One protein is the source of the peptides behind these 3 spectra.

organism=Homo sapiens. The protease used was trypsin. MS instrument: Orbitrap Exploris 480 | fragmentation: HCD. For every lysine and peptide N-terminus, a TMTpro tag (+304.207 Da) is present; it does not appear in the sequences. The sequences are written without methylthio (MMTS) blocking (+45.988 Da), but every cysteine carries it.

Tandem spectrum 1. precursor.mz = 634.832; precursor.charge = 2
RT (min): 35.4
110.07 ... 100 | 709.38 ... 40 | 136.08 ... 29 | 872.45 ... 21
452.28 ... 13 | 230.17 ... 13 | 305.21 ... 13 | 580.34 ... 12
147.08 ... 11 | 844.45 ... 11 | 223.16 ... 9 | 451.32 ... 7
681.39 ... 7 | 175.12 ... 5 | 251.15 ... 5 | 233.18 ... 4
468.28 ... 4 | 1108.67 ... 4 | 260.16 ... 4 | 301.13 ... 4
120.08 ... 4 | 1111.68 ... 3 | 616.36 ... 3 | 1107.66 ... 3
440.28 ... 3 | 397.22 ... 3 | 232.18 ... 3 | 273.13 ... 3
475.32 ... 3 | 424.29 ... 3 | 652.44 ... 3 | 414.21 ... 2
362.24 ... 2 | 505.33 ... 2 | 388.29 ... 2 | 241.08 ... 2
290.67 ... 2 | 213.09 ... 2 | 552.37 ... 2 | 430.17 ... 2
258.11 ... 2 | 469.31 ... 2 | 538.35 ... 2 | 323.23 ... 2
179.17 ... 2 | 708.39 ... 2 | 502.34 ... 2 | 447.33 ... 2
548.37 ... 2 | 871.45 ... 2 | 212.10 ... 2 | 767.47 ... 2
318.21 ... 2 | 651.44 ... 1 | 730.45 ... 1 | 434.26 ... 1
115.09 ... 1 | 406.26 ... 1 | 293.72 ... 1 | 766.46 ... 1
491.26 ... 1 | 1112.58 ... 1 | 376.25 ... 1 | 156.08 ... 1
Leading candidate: FQEYHIQ
Confidence in the match: fairly confident, 95%
Ions assigned: 110.07 imm(H), 120.08 imm(F), 136.08 imm(Y), 147.08 y1, 223.16 HI-CO internal, 251.15 HI internal, 258.11 QE internal, 260.16 y2, 273.13 YH-CO internal, 301.13 YH internal, 305.21 intact tag, 397.22 y3, 414.21 YHI internal, 424.29 a1, 430.17 EYH internal, 452.28 b1, 580.34 b2, 681.39 a3, 709.38 b3, 844.45 a4, 872.45 b4

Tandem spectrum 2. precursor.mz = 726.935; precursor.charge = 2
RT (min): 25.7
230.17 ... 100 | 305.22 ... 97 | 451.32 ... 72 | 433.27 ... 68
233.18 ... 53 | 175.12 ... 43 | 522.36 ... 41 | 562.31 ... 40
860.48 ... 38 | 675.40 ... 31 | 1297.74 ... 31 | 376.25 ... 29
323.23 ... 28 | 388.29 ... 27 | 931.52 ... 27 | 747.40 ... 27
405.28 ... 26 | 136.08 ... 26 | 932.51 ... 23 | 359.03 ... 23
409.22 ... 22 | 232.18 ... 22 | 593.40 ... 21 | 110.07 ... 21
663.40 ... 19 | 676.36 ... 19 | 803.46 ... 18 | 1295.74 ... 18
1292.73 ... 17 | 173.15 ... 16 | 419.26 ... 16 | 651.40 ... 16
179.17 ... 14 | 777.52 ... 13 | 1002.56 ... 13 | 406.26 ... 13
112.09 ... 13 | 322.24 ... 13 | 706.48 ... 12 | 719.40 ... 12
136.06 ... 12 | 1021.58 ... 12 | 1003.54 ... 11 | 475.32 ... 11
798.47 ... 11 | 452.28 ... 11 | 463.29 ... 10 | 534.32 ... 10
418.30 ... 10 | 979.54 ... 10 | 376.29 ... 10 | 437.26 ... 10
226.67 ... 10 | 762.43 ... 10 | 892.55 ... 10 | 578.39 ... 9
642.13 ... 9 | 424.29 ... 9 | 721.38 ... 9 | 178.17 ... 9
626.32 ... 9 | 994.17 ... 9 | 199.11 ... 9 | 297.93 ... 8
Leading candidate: QNEALAAK
Confidence in the match: confident, 98%
Ions assigned: 305.22 intact tag, 405.28 a1, 433.27 b1, 451.32 y1, 522.36 y2, 593.40 y3, 676.36 b3, 706.48 y4, 719.40 a4, 747.40 b4, 777.52 y5, 860.48 b5, 931.52 b6, 1002.56 b7

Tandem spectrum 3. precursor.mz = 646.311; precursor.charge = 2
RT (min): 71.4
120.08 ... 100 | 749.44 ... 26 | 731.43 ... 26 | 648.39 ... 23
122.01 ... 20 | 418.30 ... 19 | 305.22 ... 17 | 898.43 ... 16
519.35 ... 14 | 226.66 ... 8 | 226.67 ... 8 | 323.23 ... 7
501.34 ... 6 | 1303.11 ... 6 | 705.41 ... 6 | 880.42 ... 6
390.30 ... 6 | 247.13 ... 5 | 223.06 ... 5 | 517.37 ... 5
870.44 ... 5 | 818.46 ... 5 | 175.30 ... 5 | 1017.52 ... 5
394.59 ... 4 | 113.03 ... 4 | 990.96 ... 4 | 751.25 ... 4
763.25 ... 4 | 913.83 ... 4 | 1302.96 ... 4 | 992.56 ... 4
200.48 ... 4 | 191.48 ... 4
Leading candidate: LTETCFLD
Confidence in the match: confident, 99%
Ions assigned: 120.08 imm(F), 247.13 y2, 305.22 intact tag, 390.30 a1, 418.30 b1, 501.34 b2-H2O, 519.35 b2, 648.39 b3, 731.43 b4-H2O, 749.44 b4, 870.44 a5, 880.42 b5-H2O, 898.43 b5

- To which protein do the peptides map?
  Mitochondrial import inner membrane translocase subunit Tim9 (TIMM9, Q9Y5J7).

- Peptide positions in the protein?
  LTETCFLD (24-31), FQEYHIQ (67-73), QNEALAAK (74-81).

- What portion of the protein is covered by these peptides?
  They account for 23 of the protein's 89 residues (26%).